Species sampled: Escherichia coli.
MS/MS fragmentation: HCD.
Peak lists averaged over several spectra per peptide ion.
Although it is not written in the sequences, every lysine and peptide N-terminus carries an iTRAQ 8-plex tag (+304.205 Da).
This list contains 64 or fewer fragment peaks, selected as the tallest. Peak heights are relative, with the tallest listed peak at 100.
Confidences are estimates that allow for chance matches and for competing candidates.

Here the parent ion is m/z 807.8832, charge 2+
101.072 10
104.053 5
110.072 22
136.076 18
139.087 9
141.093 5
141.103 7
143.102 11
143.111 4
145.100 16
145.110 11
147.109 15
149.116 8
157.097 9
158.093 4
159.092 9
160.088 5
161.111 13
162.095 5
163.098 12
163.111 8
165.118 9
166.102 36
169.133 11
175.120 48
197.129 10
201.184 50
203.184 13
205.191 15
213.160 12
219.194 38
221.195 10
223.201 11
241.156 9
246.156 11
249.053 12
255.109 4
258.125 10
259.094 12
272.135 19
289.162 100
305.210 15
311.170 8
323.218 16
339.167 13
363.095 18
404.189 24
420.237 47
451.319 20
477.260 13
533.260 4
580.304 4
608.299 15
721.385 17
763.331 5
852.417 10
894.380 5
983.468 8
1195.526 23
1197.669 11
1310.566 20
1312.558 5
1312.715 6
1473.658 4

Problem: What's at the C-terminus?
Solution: It is arginine (R).

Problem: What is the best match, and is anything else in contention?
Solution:
  DGMLMMIDDNR | 99%

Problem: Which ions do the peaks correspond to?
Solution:
104.053 imm M
158.093 y1-NH3
175.120 y1
272.135 y2-NH3
289.162 y2
305.210 tag ion
404.189 y3
420.237 b1
477.260 b2
580.304 a3
608.299 b3
721.385 b4
763.331 y6
852.417 b5
894.380 y7
983.468 b6
1195.526 y10